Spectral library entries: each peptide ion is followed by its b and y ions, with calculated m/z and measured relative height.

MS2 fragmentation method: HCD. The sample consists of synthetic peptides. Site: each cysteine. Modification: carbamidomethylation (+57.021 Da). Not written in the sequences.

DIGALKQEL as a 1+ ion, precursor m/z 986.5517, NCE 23
357.177 | 32% b4+
470.261 | 64% b5+
517.298 | 50% y4+
598.356 | 30% b6+
630.382 | 16% y5+
701.419 | 10% y6+
726.414 | 64% b7+
758.441 | 32% y7+
855.457 | 100% b8+
871.525 | 40% y8+

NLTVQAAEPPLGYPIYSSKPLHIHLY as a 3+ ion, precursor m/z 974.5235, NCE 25
228.134 | 12% b2+
295.165 | 1% y2+
329.182 | 9% b3+
428.250 | 2% b4+
432.224 | 5% y3+
545.308 | 1% y4+
556.309 | 3% b5+
597.835 | 1% y10++
627.346 | 6% b6+
679.367 | 1% y11++
682.367 | 2% y5+
698.383 | 3% b7+
784.435 | 4% y13++
827.426 | 6% b8+
865.967 | 1% y14++
892.504 | 4% y7+
894.478 | 2% y15++
924.479 | 1% b9+
951.020 | 1% y16++
999.546 | 4% y17++
1020.599 | 1% y8+
1048.072 | 100% y18++
1107.631 | 1% y9+
1112.594 | 9% y19++
1134.615 | 1% b11+
1148.112 | 15% y20++
1183.631 | 13% y21++
1194.663 | 1% y10+
1247.660 | 9% y22++
1297.194 | 5% y23++
1347.718 | 3% y24++
1354.700 | 1% b13+
1357.726 | 2% y11+
1470.810 | 1% y12+
1567.863 | 6% y13+
1730.927 | 1% y14+
1787.948 | 1% y15+
1901.032 | 1% y16+
1998.085 | 1% y17+

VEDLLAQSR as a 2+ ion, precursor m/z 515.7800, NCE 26
175.119 | 2% y1+
229.118 | 50% b2+
262.151 | 7% y2+
287.669 | 1% y5++
344.145 | 44% b3+
390.210 | 15% y3+
401.725 | 1% y7++
457.229 | 16% b4+
461.247 | 72% y4+
466.246 | 2% y8++
570.313 | 6% b5+
574.331 | 60% y5+
641.350 | 2% b6+
687.415 | 21% y6+
769.409 | 1% b7+
802.442 | 100% y7+
856.441 | 1% b8+
931.484 | 17% y8+

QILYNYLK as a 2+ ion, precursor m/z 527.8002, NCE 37
147.113 | 59% y1+
242.150 | 13% b2+
260.197 | 51% y2+
355.234 | 3% b3+
423.260 | 43% y3+
537.303 | 61% y4+
700.366 | 100% y5+
795.404 | 2% b6+
813.451 | 76% y6+
926.535 | 5% y7+

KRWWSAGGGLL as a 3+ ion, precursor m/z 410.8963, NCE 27
132.102 | 100% y1+
245.186 | 5% y2+
285.203 | 1% b2+
372.701 | 1% b5++
408.219 | 1% b6++
436.730 | 3% b7++
465.241 | 6% b8++
493.751 | 52% b9++
550.293 | 27% b10++
657.362 | 5% b4+
744.394 | 3% b5+
815.431 | 4% b6+
872.453 | 2% b7+
929.474 | 1% b8+
986.495 | 52% b9+

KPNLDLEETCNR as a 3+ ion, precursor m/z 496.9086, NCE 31
175.119 | 53% y1+
225.100 | 9% y3++
226.155 | 16% b2+
275.624 | 14% y4++
284.658 | 8% b5++
289.162 | 23% y2+
340.198 | 18% b3+
449.193 | 62% y3+
453.282 | 11% b4+
550.240 | 94% y4+
568.309 | 100% b5+
600.782 | 3% b10++
679.283 | 96% y5+
681.393 | 90% b6+
808.325 | 20% y6+
810.436 | 40% b7+
939.478 | 13% b8+

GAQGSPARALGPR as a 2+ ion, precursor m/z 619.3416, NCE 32
129.066 | 51% b2+
175.119 | 100% y1+
257.124 | 57% b3+
272.172 | 29% y2+
314.146 | 34% b4+
329.193 | 48% y3+
401.178 | 69% b5+
419.256 | 34% y8++
442.277 | 26% y4+
462.772 | 30% y9++
491.283 | 30% y10++
513.314 | 83% y5+
555.312 | 31% y11++
725.369 | 37% b8+
909.490 | 93% b10+
966.512 | 89% b11+
1063.564 | 75% b12+

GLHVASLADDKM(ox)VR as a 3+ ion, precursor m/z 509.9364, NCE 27
171.113 | 11% b2+
175.119 | 22% y1+
275.163 | 18% y4++
308.172 | 73% b3+
332.676 | 64% y5++
407.240 | 31% b4+
478.277 | 16% b5+
482.250 | 11% y8++
525.766 | 24% y9++
549.318 | 14% y4+
561.285 | 92% y10++
565.309 | 11% b6+
610.819 | 100% y11++
664.345 | 43% y5+
678.393 | 11% b7+
679.348 | 52% y12++
779.372 | 15% y6+
850.409 | 16% y7+
864.457 | 14% b9+

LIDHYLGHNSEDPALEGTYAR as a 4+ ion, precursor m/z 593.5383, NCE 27
175.119 | 6% y1+
246.156 | 12% y2+
255.637 | 4% y4++
405.211 | 6% y7++
409.219 | 12% y3+
479.261 | 5% b4+
510.267 | 14% y4+
567.289 | 88% y5+
640.307 | 9% b11++
696.331 | 69% y6+
697.820 | 94% b12++
746.347 | 32% b13++
781.865 | 100% b14++
809.415 | 20% y7+
838.407 | 16% b15++

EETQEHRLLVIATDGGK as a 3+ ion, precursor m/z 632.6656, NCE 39
147.113 | 92% y1+
204.134 | 27% y2+
259.092 | 11% b2+
261.156 | 100% y3+
376.183 | 17% y4+
455.704 | 18% b7++
477.230 | 39% y5+
548.267 | 57% y6+
568.788 | 12% b9++
640.378 | 24% y12++
661.352 | 35% y7+
704.899 | 21% y13++
760.420 | 28% y8+
819.452 | 11% y15++

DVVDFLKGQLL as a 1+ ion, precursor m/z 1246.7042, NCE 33
215.103 | 44% b2+
245.186 | 3% y2+
314.171 | 24% b3+
429.198 | 100% b4+
558.361 | 79% y5+
576.266 | 74% b5+
671.445 | 16% y6+
689.350 | 36% b6+
817.445 | 3% b7+
818.513 | 13% y7+
874.467 | 31% b8+
933.540 | 7% y8+
1002.525 | 37% b9+
1115.609 | 14% b10+

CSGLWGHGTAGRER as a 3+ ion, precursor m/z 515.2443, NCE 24
175.119 | 9% y1+
248.070 | 20% b2+
305.091 | 15% b3+
418.175 | 10% b4+
442.228 | 3% y8++
470.739 | 46% y9++
563.779 | 88% y10++
604.255 | 3% b5+
620.321 | 14% y11++
648.831 | 100% y12++
685.307 | 2% b13++
692.347 | 32% y13++